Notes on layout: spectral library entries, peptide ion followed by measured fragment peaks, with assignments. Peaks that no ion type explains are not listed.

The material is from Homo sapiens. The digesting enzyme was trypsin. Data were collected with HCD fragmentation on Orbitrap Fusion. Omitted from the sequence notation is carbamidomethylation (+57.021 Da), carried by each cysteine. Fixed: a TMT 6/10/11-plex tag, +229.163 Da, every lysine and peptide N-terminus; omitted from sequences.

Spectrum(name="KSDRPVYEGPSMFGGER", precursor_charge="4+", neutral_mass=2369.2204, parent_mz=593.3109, mz=[120.080, 136.075, 158.092, 175.119, 230.169, 395.246, 418.204, 464.781, 478.608, 497.615, 529.966, 548.244, 558.976, 562.844, 565.271, 644.375, 696.311, 717.410, 745.919, 783.344, 828.957, 837.964, 937.416], intensity=[0.88, 0.32, 0.16, 0.62, 0.33, 0.19, 0.82, 0.24, 0.34, 0.43, 0.19, 0.13, 0.30, 0.44, 1.00, 0.17, 0.44, 0.35, 0.68, 0.67, 0.24, 0.38, 0.26], annotation=["Imm-F", "Imm-Y", "y1-NH3+", "y1+", "intact tag", "b3++", "y4+", "b4-NH3++", "b8+++", "b9+++", "b10+++", "y5-NH3+", "b11+++", "b6-NH3++", "y5+", "b7-NH3++", "y6+", "b8++", "b9++", "y7+", "b11-H2O++", "b11++", "y9+"])
ID confidence: confident

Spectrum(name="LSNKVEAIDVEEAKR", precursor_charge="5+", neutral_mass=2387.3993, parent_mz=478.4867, mz=[175.118, 229.118, 230.169, 302.209, 343.253, 366.732, 412.276, 430.284, 431.251, 451.296, 480.786, 500.832, 538.299, 544.331, 565.352, 586.383, 594.842, 600.870, 630.357, 685.875, 694.880, 715.425], intensity=[0.13, 0.06, 0.47, 0.05, 0.10, 0.10, 0.07, 0.09, 0.11, 1.00, 0.37, 0.29, 0.58, 0.04, 0.36, 0.05, 0.18, 0.19, 0.25, 0.09, 0.19, 0.07], annotation=["y1+", "internal VE", "intact tag", "y3++", "b1+", "y4++", "b2-H2O+", "b2+", "y5++", "b4++", "y6++", "b5++", "y7++", "b3+", "b6++", "y3-NH3+", "y8++", "b7++", "y9++", "y10-H2O++", "y10++", "y4-NH3+"])
ID confidence: confident